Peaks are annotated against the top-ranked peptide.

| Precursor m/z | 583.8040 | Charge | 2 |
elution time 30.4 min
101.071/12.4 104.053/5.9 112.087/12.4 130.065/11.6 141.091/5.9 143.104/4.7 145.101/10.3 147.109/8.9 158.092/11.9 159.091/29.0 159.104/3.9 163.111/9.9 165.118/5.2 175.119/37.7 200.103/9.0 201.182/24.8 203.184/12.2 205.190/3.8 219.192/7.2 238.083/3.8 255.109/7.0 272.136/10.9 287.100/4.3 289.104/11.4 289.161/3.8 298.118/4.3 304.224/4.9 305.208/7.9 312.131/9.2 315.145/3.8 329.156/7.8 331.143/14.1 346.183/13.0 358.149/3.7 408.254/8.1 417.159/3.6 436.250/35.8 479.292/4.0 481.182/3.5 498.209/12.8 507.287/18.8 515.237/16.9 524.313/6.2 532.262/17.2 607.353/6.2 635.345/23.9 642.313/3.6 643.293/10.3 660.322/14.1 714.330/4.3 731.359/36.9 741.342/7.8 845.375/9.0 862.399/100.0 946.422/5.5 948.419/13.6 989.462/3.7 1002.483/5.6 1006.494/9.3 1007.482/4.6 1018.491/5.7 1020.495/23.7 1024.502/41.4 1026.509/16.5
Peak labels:
175.119 → y1
289.161 → y2
346.183 → y3
532.262 → y4
660.322 → y5
731.359 → y6
436.250 → b1
507.287 → b2
635.345 → b3
158.092 → y1-NH3
272.136 → y2-NH3
329.156 → y3-NH3
515.237 → y4-NH3
643.293 → y5-NH3
714.330 → y6-NH3
408.254 → a1
479.292 → a2
607.353 → a3
358.149 → internal-WGN
101.071 → immonium Q
104.053 → immonium M
112.087 → immonium R-NH3
159.091 → immonium W
Match: [+304.2054]-MAQWGNR
Reliability: secure, 99%
Modifications: an iTRAQ 8-plex tag on the N-terminus
Formula: C43[13C]7H79N16[15N]O13S
Calculated monoisotopic mass: 1165.5969 Da
Error: -3.0 ppm
Bonds covered: 6 of 6
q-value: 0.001
Protein match: Glutathione S-transferase (GSTM3, A0A452E0A1)
Organism: Capra hircus
Neutral mass: 1165.593 Da
Order not shown by the fragments: none

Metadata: The sample analysed here came from Capra hircus. Experimental condition: strain: Anhui white goat; material: ovary; itraq mix: prepubertal and pubertal ovaries. Proteins were proteolysed with trypsin. Analysis was carried out on Q Exactive HF.